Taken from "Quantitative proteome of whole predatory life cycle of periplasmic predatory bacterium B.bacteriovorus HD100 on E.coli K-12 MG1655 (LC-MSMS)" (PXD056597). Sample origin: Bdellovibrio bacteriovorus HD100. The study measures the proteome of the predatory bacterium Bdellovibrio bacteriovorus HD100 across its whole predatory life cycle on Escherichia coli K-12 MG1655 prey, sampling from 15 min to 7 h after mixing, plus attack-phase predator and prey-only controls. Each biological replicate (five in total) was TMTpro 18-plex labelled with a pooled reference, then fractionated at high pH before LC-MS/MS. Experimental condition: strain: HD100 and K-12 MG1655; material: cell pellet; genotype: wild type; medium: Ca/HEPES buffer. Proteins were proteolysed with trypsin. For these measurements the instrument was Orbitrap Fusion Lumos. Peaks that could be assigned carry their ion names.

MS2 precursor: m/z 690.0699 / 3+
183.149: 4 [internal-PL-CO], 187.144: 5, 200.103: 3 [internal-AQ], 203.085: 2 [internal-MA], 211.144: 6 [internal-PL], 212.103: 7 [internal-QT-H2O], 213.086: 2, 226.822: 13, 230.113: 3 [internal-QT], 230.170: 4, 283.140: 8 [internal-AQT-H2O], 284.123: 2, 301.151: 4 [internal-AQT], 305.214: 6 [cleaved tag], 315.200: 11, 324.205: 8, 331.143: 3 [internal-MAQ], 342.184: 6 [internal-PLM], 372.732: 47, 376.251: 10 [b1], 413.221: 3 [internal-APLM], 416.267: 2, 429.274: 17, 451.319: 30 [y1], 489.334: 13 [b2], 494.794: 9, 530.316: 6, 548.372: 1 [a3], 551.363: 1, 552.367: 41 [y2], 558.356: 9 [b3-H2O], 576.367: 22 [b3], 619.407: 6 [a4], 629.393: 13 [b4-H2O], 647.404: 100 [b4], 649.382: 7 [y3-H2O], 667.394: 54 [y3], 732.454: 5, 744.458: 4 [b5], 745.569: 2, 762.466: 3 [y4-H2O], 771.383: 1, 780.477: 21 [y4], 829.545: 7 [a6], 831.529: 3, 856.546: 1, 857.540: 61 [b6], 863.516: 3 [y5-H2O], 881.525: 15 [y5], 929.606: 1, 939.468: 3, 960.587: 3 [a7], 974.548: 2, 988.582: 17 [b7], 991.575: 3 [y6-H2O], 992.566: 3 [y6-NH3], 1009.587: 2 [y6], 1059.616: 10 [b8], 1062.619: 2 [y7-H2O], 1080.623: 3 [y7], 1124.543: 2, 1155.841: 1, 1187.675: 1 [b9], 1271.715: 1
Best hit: [+304.2071]-ALSAPLMAQTIDTK[+304.2071] 99%
Monoisotopic mass: 2067.1895 Da | Error: -0.8 ppm | Matched intensity: 78% | Protein: Adventurous gliding motility protein U (Bd2374, Q6MKL4) | Residues: 768-781 | Neutral mass: 2067.188 Da | Order not fixed by the main ion series: none